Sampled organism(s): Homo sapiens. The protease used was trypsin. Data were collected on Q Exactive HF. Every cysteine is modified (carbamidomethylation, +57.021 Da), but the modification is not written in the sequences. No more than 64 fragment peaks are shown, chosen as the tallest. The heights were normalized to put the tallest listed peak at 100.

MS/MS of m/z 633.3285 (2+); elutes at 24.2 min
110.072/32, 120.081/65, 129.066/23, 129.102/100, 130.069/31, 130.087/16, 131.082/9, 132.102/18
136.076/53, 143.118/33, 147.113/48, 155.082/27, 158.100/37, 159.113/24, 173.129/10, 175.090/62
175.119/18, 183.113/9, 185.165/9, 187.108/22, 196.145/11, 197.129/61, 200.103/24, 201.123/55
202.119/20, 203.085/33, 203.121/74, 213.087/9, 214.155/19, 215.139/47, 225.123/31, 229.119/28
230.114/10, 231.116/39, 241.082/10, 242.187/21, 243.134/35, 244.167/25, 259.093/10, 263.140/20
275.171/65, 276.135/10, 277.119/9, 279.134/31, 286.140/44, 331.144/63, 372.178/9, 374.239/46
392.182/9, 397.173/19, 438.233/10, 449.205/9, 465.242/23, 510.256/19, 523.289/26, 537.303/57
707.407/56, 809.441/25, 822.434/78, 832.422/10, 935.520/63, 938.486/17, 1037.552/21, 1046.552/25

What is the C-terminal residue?
That is lysine (K).

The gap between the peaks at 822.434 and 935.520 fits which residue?
The gap comes to 113.086. The residue that fits is leucine or isoleucine (L/I), residue mass 113.084.

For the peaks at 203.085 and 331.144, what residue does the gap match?
The residue matching the gap of 128.059 is glutamine (Q), residue mass 128.059.

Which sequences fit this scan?
- MAQIDGLYVGAK (prob. 99%)

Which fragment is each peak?
147.113 = y1 | 275.171 = y3 | 374.239 = y4 | 537.303 = y5 | 707.407 = y7 | 822.434 = y8 | 935.520 = y9 | 203.085 = b2 | 331.144 = b3 | 129.102 = y1-H2O | 130.087 = y1-NH3 | 201.123 = y2-NH3 | 1046.552 = y10-NH3 | 523.289 = y10-H2O 2+ | 175.090 = a2 | 286.140 = internal IDG | 449.205 = internal DGLY | 136.076 = imm. Y